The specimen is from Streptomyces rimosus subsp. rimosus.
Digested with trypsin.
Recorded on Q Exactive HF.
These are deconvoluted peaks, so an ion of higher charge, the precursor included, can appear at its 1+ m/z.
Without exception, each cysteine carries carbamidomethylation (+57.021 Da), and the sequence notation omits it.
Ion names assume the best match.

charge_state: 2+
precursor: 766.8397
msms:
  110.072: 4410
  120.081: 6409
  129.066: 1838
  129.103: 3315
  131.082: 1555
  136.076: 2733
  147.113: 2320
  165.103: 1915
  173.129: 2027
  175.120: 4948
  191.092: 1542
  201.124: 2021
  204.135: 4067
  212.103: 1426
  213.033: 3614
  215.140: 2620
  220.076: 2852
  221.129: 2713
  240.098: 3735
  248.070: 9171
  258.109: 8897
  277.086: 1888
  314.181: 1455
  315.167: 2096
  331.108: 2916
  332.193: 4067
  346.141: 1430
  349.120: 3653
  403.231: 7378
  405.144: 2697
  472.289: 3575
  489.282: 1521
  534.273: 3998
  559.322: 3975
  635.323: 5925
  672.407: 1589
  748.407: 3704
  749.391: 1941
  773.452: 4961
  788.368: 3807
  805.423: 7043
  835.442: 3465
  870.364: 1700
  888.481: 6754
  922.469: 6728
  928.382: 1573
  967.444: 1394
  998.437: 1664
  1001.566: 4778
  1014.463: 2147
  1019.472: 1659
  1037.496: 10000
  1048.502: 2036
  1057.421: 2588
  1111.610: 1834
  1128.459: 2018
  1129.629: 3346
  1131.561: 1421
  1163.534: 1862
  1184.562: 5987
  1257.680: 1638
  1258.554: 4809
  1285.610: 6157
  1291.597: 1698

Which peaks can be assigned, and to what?
147.113 y(1) +K | 204.135 y(2) +G | 332.193 y(3) +Q | 403.231 y(4) +A | 534.273 y(5) +M | 635.323 y(6) +T | 748.407 y(7) +L | 835.442 y(8) +S | 922.469 y(9) +S | 1037.496 y(10) +D | 1184.562 y(11) +F | 1285.610 y(12) +T | 248.070 b(2) +SC | 349.120 b(3) +T | 129.103 y(1)-18 | 314.181 y(3)-18 | 315.167 y(3)-17 | 331.108 b(3)-18 | 220.076 a(2) | 173.129 int(SL-28) | 201.124 int(SL) | 215.140 int(LT) | 120.081 imm F

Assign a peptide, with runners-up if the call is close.
SCTFDSSLTMAQGK
Conf.: confident
Other candidates: none close